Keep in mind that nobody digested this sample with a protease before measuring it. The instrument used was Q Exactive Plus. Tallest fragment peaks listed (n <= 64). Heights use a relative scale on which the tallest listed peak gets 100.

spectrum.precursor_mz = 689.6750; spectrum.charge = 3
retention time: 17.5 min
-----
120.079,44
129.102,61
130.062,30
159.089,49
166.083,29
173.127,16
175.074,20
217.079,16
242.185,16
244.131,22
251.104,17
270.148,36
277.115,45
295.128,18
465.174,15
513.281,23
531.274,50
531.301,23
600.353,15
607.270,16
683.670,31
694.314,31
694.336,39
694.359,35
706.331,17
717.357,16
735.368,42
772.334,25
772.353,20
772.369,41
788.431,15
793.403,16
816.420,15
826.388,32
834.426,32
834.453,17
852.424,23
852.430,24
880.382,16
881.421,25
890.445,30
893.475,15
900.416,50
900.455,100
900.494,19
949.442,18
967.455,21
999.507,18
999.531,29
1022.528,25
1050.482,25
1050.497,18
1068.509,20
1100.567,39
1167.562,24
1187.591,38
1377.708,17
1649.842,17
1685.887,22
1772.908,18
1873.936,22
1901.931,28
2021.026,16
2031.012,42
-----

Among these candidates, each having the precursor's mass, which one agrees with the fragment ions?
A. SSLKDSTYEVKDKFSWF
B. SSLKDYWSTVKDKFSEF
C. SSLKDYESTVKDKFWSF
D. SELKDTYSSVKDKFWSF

Option B: SSLKDYWSTVKDKFSEF.

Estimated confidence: 0.99
Peak labels:
- y1+, 166.083
- y2+, 295.128
- y6+, 772.353
- y7+, 900.455
- y8+, 999.507
- y9+, 1100.567
- y10+, 1187.591
- y13++, 826.388
- y14++, 890.445
- b2+, 175.074
- b5+, 531.274
- b6+, 694.336
- b8+, 967.455
- b9+, 1068.509
- b10+, 1167.562
- b14+, 1685.887
- b15+, 1772.908
- b16+, 1901.931
- y2-H2O+, 277.115
- y14-H2O++, 881.421
- b3-H2O+, 270.148
- b5-H2O+, 513.281
- b8-H2O+, 949.442
- b9-H2O+, 1050.482
- b14-H2O++, 834.426
- a16+, 1873.936
- p-H2O+++, 683.670
- int(SE), 217.079
- int(LK), 242.185
- int(KD), 244.131
- int(DYW), 465.174
- immonium F, 120.079
- immonium W, 159.089